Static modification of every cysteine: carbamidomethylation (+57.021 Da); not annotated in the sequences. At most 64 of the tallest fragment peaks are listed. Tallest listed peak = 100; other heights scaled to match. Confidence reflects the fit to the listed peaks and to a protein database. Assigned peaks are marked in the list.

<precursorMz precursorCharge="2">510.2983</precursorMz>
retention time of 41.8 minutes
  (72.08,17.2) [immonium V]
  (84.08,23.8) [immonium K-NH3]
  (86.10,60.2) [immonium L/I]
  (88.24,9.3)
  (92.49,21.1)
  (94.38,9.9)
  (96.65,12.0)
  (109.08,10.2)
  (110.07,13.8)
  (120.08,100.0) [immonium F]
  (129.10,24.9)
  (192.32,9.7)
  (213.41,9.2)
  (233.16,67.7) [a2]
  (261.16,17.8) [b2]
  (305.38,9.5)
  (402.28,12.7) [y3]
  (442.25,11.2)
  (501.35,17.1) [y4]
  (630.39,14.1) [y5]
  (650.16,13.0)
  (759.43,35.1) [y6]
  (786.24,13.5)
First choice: FLEEVVKR (0.99)
Modifications: none | Molecular formula: C47H78N12O13 | Theoretical neutral mass: 1018.5811 Da | Mass error: +0.9 ppm | Explained intensity: 69% | From protein: Aldehyde dehydrogenase 9 family, member A1a, tandem duplicate 1 (ALDH9A1, A0A671UY79) | Species: Sparus aurata | Order taken from the database: F1-L2, V6-R8

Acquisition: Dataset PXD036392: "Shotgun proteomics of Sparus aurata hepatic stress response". The specimen is from Sparus aurata. Experimental condition: material: liver; trial: overcrowding; time: 54 days. The sample was digested using trypsin. The measurements were made on Q Exactive.